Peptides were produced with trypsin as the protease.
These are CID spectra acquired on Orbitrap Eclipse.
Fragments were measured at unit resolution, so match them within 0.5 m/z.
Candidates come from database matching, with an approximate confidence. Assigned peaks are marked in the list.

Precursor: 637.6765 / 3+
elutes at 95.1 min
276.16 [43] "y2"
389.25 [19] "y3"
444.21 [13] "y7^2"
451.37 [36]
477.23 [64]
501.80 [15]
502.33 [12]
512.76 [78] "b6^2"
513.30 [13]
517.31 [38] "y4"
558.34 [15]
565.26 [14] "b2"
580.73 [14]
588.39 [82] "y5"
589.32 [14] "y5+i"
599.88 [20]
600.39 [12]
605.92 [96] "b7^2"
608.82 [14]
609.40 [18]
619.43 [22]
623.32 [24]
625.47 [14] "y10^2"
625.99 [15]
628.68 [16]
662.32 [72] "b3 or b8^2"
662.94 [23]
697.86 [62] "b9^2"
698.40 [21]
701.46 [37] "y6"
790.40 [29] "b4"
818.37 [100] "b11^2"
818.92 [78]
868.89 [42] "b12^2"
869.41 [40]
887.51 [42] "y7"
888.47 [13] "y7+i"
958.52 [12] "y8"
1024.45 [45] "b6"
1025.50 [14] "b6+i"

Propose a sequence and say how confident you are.
[+304.2071]-MEPQYAWLAQLTR (confidence 0.99)